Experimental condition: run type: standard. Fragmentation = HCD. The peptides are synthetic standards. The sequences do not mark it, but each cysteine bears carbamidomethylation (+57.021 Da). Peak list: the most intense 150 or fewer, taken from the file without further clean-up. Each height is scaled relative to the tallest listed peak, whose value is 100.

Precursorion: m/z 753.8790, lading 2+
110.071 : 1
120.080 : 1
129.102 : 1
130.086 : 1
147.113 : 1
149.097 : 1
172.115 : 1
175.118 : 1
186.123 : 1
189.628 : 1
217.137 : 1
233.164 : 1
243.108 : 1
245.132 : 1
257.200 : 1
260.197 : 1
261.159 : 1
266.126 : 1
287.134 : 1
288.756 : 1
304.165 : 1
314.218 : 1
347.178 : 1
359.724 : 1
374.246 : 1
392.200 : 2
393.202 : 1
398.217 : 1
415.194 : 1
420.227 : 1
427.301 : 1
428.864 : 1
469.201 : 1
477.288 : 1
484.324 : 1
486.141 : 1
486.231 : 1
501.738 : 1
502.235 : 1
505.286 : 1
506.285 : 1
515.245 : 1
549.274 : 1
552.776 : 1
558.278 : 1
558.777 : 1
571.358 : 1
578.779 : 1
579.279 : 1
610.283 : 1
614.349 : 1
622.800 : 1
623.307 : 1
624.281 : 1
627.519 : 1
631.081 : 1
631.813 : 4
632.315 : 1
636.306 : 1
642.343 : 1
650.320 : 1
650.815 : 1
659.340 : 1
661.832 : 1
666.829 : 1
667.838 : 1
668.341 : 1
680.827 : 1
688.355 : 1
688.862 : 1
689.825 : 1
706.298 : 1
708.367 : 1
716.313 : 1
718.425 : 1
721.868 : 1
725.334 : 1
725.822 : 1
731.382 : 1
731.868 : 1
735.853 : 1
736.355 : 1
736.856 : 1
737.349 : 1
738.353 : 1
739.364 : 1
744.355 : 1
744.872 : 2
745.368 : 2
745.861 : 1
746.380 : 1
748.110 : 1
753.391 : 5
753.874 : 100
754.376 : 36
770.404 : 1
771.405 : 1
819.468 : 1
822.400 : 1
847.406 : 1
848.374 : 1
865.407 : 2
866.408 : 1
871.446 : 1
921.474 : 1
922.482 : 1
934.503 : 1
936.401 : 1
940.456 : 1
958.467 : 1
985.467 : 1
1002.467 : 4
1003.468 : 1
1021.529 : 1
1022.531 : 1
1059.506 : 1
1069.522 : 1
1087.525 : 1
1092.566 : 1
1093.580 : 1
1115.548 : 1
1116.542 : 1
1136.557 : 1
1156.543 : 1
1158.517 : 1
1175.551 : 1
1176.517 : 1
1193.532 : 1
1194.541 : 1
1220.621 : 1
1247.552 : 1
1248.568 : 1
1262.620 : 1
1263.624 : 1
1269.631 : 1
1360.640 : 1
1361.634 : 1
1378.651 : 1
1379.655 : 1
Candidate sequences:
  MIFIHQTSECIK	99%
Error: +4.2 ppm
Backbone bonds with an ion: 11 of 11
Neutral mass: 1505.743 Da
Order not shown by the fragments: none
Annotated peaks: 753.874 -> precursor^2+, 754.376 -> precursor^2+ isotope, 631.813 -> y10^2+, 1002.467 -> y8, 392.200 -> b3, 744.872 -> precursor-H2O^2+, 745.368 -> precursor-H2O^2+ isotope, 865.407 -> y7, 501.738 -> y8^2+, 632.315 -> y10^2+ isotope, 737.349 -> y6, 558.278 -> y9^2+, 245.132 -> b2, 217.137 -> a2, 1262.620 -> y10, 642.343 -> b5, 770.404 -> b6, 1115.548 -> y9, 1003.468 -> y8 isotope, 688.355 -> y11^2+, 129.102 -> y1-H2O, 147.113 -> y1, 505.286 -> b4, 1360.640 -> b11, 420.227 -> y3, 636.306 -> y5, 1247.552 -> b10, 477.288 -> a4, 1087.525 -> b9, 871.446 -> b7, 502.235 -> y8^2+ isotope, 614.349 -> a5, 848.374 -> y7-NH3, 866.408 -> y7 isotope, 1361.634 -> b11 isotope, 624.281 -> b10^2+, 260.197 -> y2, 1116.542 -> y9 isotope, 1263.624 -> y10 isotope, 558.777 -> y9^2+ isotope, 549.274 -> y4, 738.353 -> y6 isotope, 393.202 -> b3 isotope, 688.862 -> y11^2+ isotope, 130.086 -> y1-NH3, 847.406 -> y7-H2O, 261.159 -> internal-IF, 110.071 -> imm. H, 398.217 -> internal-FIH, 1069.522 -> b9-H2O, 680.827 -> b11^2+, 771.405 -> b6 isotope, 374.246 -> internal-IFI, 233.164 -> internal-IF-CO, 266.126 -> internal-HQ, 120.080 -> imm. F